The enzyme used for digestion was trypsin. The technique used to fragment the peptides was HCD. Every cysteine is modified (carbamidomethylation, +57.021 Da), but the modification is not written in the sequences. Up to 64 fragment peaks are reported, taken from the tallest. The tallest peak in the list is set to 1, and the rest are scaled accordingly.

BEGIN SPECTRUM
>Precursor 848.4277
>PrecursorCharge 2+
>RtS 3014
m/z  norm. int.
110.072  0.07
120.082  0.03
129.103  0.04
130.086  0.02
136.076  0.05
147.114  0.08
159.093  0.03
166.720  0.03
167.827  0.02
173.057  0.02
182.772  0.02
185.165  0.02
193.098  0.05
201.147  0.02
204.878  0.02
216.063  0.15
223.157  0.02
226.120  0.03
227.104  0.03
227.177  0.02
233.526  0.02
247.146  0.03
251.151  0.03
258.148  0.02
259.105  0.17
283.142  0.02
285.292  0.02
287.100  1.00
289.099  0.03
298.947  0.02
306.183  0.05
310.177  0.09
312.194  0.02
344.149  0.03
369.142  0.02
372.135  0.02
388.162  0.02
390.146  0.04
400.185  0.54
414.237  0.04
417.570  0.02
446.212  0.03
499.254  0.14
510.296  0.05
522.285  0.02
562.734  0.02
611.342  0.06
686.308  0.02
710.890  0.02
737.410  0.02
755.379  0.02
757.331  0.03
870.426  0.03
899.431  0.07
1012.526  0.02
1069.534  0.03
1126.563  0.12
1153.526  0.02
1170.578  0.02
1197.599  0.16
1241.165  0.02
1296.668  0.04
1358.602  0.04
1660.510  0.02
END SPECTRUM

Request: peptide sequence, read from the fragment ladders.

Precursor m/z 848.4277 at 2+ works out to 1694.841 Da neutral mass.

Beginning at water plus a proton (19.018), read the y ions from the C-terminus:
y1 147.114: +128.096 = K
y2 310.177: +163.063 = Y
y4 510.296: +200.119 = possibly L/I + S, or T + V
y5 611.342: +101.046 = T
y7 899.431: +288.089 = possibly C(+57.02) + Q
y8 1012.526: +113.095 = L/I
y9 1069.534: +57.008 = G
y10 1126.563: +57.029 = G
y11 1197.599: +71.036 = A
y12 1296.668: +99.069 = V
Going from the last y ion to the whole peptide (MH+): 399.18 = a stretch that the mass alone does not identify

b series, N-terminal residue first, counted from a proton (1.007):
b(n) 216.063: +215.056 = a stretch that the mass alone does not identify
b(n) 287.100: +71.037 = A
b(n) 400.185: +113.085 = L/I
b(n) 499.254: +99.069 = V

That gives <215.056>ALVAGGL<288.089>T<200.119>YK; these steps do not settle the rest. Any L could be I.

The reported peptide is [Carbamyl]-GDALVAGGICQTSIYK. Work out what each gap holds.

- [Carbamyl]-GD: calculated 215.054, observed 215.056
- C[Carbamidomethyl]Q: calculated 288.089, observed 288.089
- SI: calculated 200.116, observed 200.119
Whole peptide: calculated 1694.830 Da, measured 1694.841.

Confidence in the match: 99%
Interpreted peaks: 129.103 is y1-H2O+, 130.086 is y1-NH3+, 136.076 is imm(Y), 147.114 is y1+, 216.063 is b2+, 259.105 is a3+, 287.100 is b3+, 289.099 is int. CQ, 310.177 is y2+, 372.135 is int. CQT-H2O, 390.146 is int. CQT, 400.185 is b4+, 499.254 is b5+, 510.296 is y4+, 611.342 is y5+, 899.431 is y7+, 1012.526 is y8+, 1069.534 is y9+, 1126.563 is y10+, 1197.599 is y11+, 1296.668 is y12+